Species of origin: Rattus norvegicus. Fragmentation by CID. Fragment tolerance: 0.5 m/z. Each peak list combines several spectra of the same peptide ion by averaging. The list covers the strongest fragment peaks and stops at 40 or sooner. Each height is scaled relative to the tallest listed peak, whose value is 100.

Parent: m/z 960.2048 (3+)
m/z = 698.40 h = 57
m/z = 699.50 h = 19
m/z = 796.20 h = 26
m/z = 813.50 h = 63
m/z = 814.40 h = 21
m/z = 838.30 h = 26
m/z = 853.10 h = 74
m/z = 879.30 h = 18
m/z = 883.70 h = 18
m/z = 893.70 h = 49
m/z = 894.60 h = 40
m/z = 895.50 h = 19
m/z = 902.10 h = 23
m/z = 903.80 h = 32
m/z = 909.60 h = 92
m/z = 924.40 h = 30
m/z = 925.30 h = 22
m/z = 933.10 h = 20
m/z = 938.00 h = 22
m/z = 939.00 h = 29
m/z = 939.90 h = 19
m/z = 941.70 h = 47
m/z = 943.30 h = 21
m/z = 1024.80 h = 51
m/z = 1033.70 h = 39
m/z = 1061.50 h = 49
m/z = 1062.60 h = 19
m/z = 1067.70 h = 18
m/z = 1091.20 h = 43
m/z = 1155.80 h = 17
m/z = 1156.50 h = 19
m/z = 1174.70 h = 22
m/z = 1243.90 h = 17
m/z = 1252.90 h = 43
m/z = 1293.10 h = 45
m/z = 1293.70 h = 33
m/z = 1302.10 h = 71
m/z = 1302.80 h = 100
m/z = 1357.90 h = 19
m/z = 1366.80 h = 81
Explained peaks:
m/z 698.40: y6
m/z 813.50: y7 +D
m/z 1061.50: y9 +TF
m/z 1174.70: y10 +L
m/z 853.10: b15^2
m/z 909.60: b16^2 +L
m/z 1033.70: b18^2 +TF
m/z 1091.20: b19^2 +D
m/z 1252.90: b22^2 +PIL
m/z 1302.10: b23^2 +V
m/z 1366.80: b24^2 +E
m/z 1243.90: b22-18^2
m/z 1357.90: b24-18^2
m/z 699.50: y6+i
m/z 814.40: y7+i
m/z 1062.60: y9+i
Proposed sequence: LLSDSTC[Carbamidomethyl]LPHLIQLLLTFDPILVEK (0.90)
Chemical formula: C133H220N30O38S | Theoretical neutral mass: 2877.5926 Da | Cleavages seen: 7 of 24 | Residues the ladder does not order: L1-L15, T17-F18, P20-L22